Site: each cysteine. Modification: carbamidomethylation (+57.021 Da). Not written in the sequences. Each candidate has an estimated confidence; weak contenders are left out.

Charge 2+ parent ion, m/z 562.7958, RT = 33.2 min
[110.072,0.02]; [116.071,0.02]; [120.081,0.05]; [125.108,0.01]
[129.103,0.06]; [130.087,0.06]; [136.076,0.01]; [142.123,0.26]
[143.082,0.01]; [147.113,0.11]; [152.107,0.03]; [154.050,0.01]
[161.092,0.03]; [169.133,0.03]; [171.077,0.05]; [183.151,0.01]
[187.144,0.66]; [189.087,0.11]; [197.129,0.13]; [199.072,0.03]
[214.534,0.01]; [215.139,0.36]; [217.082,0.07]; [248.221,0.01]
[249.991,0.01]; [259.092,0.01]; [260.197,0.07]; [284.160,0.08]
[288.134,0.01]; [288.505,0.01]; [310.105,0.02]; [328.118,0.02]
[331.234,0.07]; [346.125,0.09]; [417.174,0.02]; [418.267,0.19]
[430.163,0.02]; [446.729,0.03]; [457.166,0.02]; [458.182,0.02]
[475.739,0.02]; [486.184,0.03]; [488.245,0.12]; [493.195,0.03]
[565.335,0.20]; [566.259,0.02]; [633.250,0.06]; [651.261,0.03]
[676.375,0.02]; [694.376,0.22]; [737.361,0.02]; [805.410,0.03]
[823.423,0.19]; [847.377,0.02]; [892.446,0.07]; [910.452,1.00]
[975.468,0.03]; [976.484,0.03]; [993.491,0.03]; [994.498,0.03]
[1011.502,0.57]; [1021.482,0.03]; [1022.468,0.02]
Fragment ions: y1 +K 147.113 | y2 +L 260.197 | y3 +A 331.234 | y4 +S 418.267 | y5 +F 565.335 | y6 +E 694.376 | y7 +E 823.423 | y8 +S 910.452 | y9 +T 1011.502 | b2 +IT 215.139 | y1-H2O 129.103 | y1-NH3 130.087 | y7-H2O 805.410 | y8-H2O 892.446 | y8-H2O(2+) 446.729 | y9-H2O 993.491 | b2-H2O 197.129 | b3-H2O 284.160 | b8-H2O 847.377 | a2 187.144 | TS-CO internal 161.092 | TS-H2O internal 171.077 | TS internal 189.087 | SE-H2O internal 199.072 | SE internal 217.082 | EE internal 259.092 | SEE internal 346.125 | SEEF internal 493.195 | imm F 120.081 | y9-H2O isotope 994.498
Matches:
* ITSEEFSALK (prob. 0.99)
Mods: none
Molecular formula: C50H81N11O18
Explained intensity: 82%
From protein: Phosphatidylinositol-3,5-bisphosphate 3-phosphatase MTMR14 (MTMR14, Q8NCE2)
Organism: Homo sapiens
Precursor neutral mass: 1123.577 Da
Stretches of unproven order: none

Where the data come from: Source species: Homo sapiens. Fragmented using HCD.